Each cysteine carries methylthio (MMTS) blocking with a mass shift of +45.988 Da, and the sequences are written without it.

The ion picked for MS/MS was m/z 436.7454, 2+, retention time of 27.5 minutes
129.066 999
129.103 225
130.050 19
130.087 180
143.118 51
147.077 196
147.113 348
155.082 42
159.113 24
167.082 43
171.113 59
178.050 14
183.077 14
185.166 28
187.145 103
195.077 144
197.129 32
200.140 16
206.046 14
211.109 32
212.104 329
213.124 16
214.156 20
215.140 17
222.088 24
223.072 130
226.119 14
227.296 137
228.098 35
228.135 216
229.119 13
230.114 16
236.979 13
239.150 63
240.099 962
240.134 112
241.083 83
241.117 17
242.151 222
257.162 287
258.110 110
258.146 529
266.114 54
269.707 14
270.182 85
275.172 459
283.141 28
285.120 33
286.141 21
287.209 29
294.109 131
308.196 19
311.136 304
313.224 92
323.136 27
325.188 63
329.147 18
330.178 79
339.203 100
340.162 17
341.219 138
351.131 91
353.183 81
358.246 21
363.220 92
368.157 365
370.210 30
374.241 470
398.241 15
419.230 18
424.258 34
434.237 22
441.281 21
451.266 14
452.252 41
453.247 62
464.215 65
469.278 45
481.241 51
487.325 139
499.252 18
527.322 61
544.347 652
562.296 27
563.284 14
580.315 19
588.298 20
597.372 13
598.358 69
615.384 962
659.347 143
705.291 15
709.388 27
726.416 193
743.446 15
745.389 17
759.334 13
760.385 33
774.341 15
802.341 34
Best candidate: EQAGLVQK [99%]
Modifications: none
Theoretical neutral mass: 871.4763 Da
Error: -0.1 ppm
Matched intensity: 72%
Bond coverage: 7 of 7
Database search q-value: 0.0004
Neutral mass: 871.476 Da
Annotated peaks:
129.07 AG internal
615.38 y6
240.10 b2-H2O
544.35 y5
258.15 y2-NH3
374.24 y3
275.17 y2
368.16 b4-H2O
147.11 y1
311.14 b3-H2O
257.16 y2-H2O
129.10 y1-H2O
242.15 AGL internal
228.14 VQ internal
726.42 y7-NH3
130.09 y1-NH3
487.33 y4
341.22 LVQ internal
258.11 b2
270.18 GLV internal
241.08 b2-NH3
598.36 y6-NH3
527.32 y5-NH3
171.11 GL internal
481.24 b5-H2O
143.12 GL-CO internal
370.21 QAGL internal
308.20 y6++
580.32 b6-H2O
329.15 b3
499.25 b5
200.14 VQ-CO internal
230.11 a2
398.24 GLVQ internal
743.45 y7

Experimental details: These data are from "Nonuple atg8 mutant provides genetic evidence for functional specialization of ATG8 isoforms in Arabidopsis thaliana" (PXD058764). The sample material stems from Arabidopsis thaliana. Proteins were cut into peptides with trypsin. Measured on Orbitrap Exploris 480 (HCD).